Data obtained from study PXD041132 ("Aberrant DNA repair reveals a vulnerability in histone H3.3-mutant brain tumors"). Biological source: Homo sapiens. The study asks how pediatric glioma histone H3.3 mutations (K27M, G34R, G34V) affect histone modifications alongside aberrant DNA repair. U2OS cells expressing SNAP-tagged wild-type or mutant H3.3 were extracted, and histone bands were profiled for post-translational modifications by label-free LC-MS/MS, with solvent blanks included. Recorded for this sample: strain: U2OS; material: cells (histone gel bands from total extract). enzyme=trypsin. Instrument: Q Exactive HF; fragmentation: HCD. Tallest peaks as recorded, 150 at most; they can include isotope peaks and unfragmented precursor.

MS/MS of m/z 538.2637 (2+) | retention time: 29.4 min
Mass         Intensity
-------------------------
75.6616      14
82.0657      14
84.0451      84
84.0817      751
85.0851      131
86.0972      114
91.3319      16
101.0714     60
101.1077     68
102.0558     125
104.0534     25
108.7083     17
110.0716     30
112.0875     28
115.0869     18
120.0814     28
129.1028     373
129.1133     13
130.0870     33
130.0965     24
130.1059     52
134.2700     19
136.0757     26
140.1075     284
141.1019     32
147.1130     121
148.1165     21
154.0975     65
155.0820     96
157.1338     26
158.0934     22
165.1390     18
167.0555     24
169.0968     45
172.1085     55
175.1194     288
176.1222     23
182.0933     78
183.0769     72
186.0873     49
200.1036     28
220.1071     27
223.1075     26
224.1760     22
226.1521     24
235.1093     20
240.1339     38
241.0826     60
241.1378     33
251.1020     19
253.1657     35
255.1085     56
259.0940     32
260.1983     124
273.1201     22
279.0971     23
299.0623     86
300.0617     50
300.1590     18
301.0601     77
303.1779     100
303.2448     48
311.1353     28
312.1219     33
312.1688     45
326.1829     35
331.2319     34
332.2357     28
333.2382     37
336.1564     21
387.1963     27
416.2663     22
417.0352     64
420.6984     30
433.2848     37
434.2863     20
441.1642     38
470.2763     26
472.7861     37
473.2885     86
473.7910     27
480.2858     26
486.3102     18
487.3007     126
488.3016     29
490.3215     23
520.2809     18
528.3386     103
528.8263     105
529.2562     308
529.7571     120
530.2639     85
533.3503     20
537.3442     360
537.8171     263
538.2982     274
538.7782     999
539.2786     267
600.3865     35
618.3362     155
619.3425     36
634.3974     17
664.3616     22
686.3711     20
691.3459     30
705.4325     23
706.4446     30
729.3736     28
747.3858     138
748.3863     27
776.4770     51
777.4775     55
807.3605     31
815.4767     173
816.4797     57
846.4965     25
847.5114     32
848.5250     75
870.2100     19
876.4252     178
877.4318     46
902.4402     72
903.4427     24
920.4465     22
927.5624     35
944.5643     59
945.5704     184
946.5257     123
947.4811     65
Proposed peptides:
#1 QAEEMK[+56.0262]QR	probable
Mods: propionylation on K6; Precursor mass error: +0.0 ppm; Explained intensity: 24%; Cleavages seen: 6 of 7; Source protein: EF-hand domain-containing protein D2 (EFHD2, Q96C19); Residues: 221-228; Organism: Homo sapiens; Order not shown by the fragments: Q1-A2
Peak annotations:
immonium E-H2O	84.0451
a1	101.0714
immonium E	102.0558
immonium M	104.0534
immonium R-NH3	112.0875
immonium R	129.1133
y1-NH3	158.0934
a2	172.1085
y1	175.1194
y1 13C	176.1222
b2-H2O	182.0933
b2-NH3	183.0769
b2	200.1036
y2	303.1779
b3-H2O	311.1353
b3-NH3	312.1219
b4-NH3	441.1642
y3-NH3	470.2763
y3	487.3007
y3 13C	488.3016
precursor-H2O++	529.2562
precursor-H2O++ 13C	529.7571
precursor-H2O++ 13C2	530.2639
y4	618.3362
y4 13C	619.3425
y5-H2O	729.3736
y5	747.3858
y5 13C	748.3863
y6	876.4252
y6 13C	877.4318